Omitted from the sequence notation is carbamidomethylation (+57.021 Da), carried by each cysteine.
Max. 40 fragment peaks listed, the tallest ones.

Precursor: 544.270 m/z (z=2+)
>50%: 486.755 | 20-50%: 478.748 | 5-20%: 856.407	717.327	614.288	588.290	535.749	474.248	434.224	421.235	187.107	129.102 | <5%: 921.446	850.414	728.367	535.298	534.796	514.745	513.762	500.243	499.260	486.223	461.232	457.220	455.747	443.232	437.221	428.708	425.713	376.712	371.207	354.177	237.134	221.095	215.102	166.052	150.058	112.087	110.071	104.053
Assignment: DVRENPRAM, 99%
Calculated monoisotopic mass: 1086.5240 Da
Share of listed intensity explained: 71%
Bond coverage: 7 of 8
From protein: Hypoxia up-regulated protein 1 (HYOU1, Q9Y4L1)
Position in protein: 298-306
Species: Homo sapiens
Precursor neutral mass: 1086.525 Da
Order not fixed by the main ion series: P6-R7
Identified fragments: imm M 104.053; imm R-NH3 112.087; y1 150.058; a2 187.107; b2 215.102; y2 221.095; b3-NH3 354.177; b3 371.207; b7-NH3++ 425.713; y7-NH3++ 428.708; b7++ 434.224; y7++ 437.221; y4-NH3 457.220; b8-NH3++ 461.232; y4 474.248; y8++ 486.755; internal-VREN 499.260; b4 500.243; y5 588.290; b5 614.288; y6 717.327; b7-NH3 850.414; y7-NH3 856.407; b8-NH3 921.446

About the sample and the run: The biological source of the sample is Homo sapiens. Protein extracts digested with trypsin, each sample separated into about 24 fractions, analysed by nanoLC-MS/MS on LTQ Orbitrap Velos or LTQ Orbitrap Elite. Fragmentation = HCD.